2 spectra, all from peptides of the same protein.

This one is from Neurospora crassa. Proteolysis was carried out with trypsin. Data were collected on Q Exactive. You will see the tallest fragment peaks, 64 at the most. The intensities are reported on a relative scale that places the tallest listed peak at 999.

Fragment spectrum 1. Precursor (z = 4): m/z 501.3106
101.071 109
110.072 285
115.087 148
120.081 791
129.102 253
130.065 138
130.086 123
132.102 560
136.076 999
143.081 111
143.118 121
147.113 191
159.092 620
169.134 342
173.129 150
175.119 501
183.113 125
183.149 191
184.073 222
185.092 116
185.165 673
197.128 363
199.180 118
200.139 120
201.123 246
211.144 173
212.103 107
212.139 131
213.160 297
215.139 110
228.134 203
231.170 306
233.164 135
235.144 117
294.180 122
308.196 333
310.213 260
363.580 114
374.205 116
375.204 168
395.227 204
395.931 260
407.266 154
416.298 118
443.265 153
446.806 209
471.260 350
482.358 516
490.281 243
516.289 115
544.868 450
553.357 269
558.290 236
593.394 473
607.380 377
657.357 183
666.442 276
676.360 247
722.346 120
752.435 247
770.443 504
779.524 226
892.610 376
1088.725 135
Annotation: {"y1": 175.119, "y3": 416.298, "y4": 553.357, "y5": 666.442, "y6": 779.524, "y7": 892.610, "y7(2+)": 446.806, "y9": 1088.725, "y9(2+)": 544.868, "y9(3+)": 363.580, "y10(2+)": 593.394, "y10(3+)": 395.931, "b2": 228.134, "b3": 375.204, "b4-NH3": 471.260, "a1": 101.071, "a2": 200.139, "internal PPV": 294.180, "internal LPP": 308.196, "internal PVL": 310.213, "internal SLPP": 395.227, "internal LPPV": 407.266, "imm. H": 110.072, "imm. F": 120.081}
Possible identities:
1. QVFIESLPPVLILHLKR | 99%

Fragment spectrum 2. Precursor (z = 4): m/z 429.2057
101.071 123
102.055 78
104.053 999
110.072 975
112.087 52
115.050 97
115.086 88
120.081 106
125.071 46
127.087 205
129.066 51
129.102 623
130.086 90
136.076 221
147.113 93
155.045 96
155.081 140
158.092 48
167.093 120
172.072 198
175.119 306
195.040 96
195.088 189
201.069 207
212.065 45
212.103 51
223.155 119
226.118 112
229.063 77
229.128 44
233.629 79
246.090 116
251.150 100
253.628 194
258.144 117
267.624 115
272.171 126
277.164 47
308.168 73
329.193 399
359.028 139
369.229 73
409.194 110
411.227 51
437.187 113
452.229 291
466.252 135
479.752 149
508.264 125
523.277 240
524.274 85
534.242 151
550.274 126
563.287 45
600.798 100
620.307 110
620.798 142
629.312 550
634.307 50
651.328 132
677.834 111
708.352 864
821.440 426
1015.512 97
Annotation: {"y1": 175.119, "y2": 272.171, "y3": 329.193, "y4": 466.252, "y4(2+)": 233.629, "y5": 523.277, "y6": 651.328, "y7": 708.352, "y8": 821.440, "y8(2+)": 411.227, "y9(2+)": 479.752, "y10": 1015.512, "y10(2+)": 508.264, "y12(2+)": 600.798, "y13(2+)": 629.312, "y14(2+)": 677.834, "y14(3+)": 452.229, "b2": 246.090, "y1-NH3": 158.092, "y5-NH3(2+)": 253.628, "y6-NH3": 634.307, "y13-NH3(2+)": 620.798, "b2-NH3": 229.063, "internal GG": 115.050, "internal GP-CO": 127.087, "internal GP": 155.081, "internal GH-CO": 167.093, "internal NG": 172.072, "internal GH": 195.088, "internal GGP": 212.103, "internal HL-CO": 223.155, "internal HL": 251.150, "internal PGGQGH": 534.242, "imm. Q": 101.071, "imm. M": 104.053, "imm. H": 110.072, "imm. R-NH3": 112.087}
Possible identities:
1. MNGGPGGQGHLGQGHGPR | 99%

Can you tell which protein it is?
ubiquitinyl hydrolase 1 (NCU04333, Q7S728).

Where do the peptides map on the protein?
MNGGPGGQGHLGQGHGPR (25-42), QVFIESLPPVLILHLKR (785-801).

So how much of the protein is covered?
4% (35 of 992 residues).